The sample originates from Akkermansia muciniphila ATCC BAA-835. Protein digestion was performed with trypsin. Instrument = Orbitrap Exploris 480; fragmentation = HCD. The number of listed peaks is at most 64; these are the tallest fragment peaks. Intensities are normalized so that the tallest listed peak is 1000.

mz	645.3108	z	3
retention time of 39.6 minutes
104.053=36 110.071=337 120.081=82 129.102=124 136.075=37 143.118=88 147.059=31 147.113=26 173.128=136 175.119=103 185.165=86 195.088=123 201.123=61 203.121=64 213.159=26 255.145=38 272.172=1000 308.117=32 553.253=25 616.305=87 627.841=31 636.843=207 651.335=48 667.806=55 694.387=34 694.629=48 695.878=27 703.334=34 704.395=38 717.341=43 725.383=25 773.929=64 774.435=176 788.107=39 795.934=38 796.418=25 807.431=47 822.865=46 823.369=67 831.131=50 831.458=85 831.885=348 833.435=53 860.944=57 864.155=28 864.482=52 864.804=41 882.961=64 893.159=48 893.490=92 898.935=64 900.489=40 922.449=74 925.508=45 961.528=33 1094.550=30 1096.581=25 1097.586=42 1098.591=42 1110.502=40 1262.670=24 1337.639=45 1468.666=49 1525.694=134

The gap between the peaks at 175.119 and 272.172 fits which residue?
With a residue mass of 97.053, proline (P) matches the gap of 97.053.

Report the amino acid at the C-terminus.
It is arginine (R).

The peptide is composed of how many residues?
Residues: 16.

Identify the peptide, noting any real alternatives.
HGMNIFRIFDCVNDPR
Confidence: 99%

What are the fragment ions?
104.053: imm(M)
110.071: imm(H)
120.081: imm(F)
175.119: y1
195.088: b2
255.145: y2-NH3
272.172: y2
308.117: b3-H2O
553.253: b5
616.305: b10²⁺
667.806: b11²⁺
717.341: b12²⁺
822.865: b14-H2O²⁺
823.369: b14-NH3²⁺
831.885: b14²⁺
898.935: y15²⁺

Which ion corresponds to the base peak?
It is y2 at m/z 272.172: the last 2 residues (PR), charge 1+.